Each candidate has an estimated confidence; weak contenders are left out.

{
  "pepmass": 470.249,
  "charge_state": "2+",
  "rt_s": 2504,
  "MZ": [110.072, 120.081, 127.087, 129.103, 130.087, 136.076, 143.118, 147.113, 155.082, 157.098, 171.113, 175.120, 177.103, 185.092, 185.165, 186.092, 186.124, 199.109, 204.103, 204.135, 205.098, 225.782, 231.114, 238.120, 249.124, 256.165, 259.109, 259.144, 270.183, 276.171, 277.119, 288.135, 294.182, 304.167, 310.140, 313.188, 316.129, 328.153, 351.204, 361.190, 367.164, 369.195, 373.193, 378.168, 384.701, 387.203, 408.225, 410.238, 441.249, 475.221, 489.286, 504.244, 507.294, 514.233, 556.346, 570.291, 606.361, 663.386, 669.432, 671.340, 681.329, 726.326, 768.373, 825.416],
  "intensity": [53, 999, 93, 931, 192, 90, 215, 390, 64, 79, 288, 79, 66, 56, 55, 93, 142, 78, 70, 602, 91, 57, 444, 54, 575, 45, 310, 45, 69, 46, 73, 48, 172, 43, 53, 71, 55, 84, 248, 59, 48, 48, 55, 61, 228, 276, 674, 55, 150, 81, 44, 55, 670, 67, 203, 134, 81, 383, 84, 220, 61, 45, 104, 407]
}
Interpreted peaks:
y1 +K	147.113
y2 +G	204.135
y3 +F	351.204
y4 +G	408.225
y5 +V	507.294
y6 +V	606.361
y7 +G	663.386
b2 +EF	277.119
y1-H2O	129.103
y1-NH3	130.087
y2-H2O	186.124
b2-H2O	259.109
b3-H2O	316.129
a2	249.124
internal GV	157.098
internal FG-CO	177.103
internal FG	205.098
internal GVV	256.165
internal FGV	304.167
internal GVVG	313.188
internal VGFG	361.190
imm(F)	120.081
Interpretation: EFGVVGFGK
Conf.: 99%
Monoisotopic mass: 938.4862 Da; Bonds covered: 7 of 8; Measured neutral mass: 938.483 Da; Residues the ladder does not order: E1-F2

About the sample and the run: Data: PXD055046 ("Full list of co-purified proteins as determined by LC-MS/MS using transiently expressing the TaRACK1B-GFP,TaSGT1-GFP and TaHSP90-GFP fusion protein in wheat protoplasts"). Sample species: Triticum aestivum. GFP-tagged wheat proteins TaRACK1B, TaSGT1 and TaHSP90 were transiently expressed in wheat protoplasts and immunoprecipitated to identify their co-purifying interacting proteins by LC-MS/MS. Each run holds the pull-down of one bait protein. Recorded for this sample: material: protoplasts; genotype: transient expression of TaSGT1-GFP; treatment: bait TaSGT1-GFP; time: 16 h after transfection; extract: immunoprecipitation eluate. Digestion protease: trypsin. The spectra were recorded with HCD fragmentation.